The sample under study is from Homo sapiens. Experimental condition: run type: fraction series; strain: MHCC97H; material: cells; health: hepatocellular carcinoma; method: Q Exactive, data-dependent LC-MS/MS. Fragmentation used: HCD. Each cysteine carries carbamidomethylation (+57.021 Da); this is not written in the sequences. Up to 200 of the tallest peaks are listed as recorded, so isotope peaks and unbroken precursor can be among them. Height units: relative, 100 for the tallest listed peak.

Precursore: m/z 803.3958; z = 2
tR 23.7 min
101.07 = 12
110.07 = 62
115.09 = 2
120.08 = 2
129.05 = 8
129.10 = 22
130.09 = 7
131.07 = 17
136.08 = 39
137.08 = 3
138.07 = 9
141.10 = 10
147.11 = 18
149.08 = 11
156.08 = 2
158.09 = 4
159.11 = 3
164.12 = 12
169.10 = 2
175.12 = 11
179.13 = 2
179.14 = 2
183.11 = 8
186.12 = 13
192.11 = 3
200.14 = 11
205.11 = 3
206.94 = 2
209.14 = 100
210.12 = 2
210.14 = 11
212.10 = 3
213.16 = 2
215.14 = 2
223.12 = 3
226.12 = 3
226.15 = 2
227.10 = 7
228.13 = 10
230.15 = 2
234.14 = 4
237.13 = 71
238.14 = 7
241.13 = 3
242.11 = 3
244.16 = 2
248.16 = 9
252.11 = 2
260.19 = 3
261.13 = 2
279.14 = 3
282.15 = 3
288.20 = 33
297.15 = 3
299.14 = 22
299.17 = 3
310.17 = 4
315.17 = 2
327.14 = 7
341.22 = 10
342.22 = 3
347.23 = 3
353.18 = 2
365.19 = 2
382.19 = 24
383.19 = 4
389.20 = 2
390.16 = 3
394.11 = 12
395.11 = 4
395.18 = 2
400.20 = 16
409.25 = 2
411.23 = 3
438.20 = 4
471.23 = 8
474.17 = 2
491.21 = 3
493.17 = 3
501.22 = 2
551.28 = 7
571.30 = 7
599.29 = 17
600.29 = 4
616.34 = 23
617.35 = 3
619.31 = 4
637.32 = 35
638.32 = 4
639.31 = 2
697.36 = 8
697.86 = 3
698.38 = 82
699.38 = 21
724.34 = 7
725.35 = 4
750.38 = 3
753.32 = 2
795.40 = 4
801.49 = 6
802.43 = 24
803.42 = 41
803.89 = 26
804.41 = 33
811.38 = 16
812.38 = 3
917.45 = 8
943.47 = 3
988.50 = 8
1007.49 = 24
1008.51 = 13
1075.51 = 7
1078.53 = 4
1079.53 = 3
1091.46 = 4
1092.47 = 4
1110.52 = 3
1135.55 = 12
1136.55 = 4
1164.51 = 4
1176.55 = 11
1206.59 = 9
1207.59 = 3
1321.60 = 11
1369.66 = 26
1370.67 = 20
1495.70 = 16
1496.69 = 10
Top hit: HVYAGAPVSSPEYTK
Certainty: 0.99
Molecular formula: C73H108N18O23
Calculated mass: 1604.7835 Da
Share of listed intensity explained: 48%
Bond coverage: 11 of 14
From protein: Ubiquitin-conjugating enzyme E2 K (UBE2K, P61086)
Neutral mass: 1604.777 Da
Order taken from the database: H1-V2, P7-V8, P11-E12
Fragment matches: 147.11 [y1]; 248.16 [y2]; 411.23 [y3]; 637.32 [y5]; 724.34 [y6]; 811.38 [y7]; 1007.49 [y9]; 1078.53 [y10]; 1135.55 [y11]; 1206.59 [y12]; 1369.66 [y13]; 237.13 [b2]; 400.20 [b3]; 471.23 [b4]; 599.29 [b6]; 795.40 [b8]; 129.10 [y1-H2O]; 130.09 [y1-NH3]; 230.15 [y2-H2O]; 619.31 [y5-H2O]; 382.19 [b3-H2O]; 389.20 [b8-H2O²⁺]; 209.14 [a2]; 571.30 [a6]; 141.10 [internal AP-CO]; 169.10 [internal AP]; 226.12 [internal GAP]; 227.10 [internal PE]; 297.15 [internal AGAP]; 390.16 [internal PEY]; 491.21 [internal PEYT]; 110.07 [imm. H]; 136.08 [imm. Y]; 137.08 [imm. Y+i]; 210.14 [a2+i]; 238.14 [b2+i]; 383.19 [b3-H2O+i]; 600.29 [b6+i]; 638.32 [y5+i]; 725.35 [y6+i]; 812.38 [y7+i]; 1079.53 [y10+i]; 1136.55 [y11+i]; 1207.59 [y12+i]; 1370.67 [y13+i]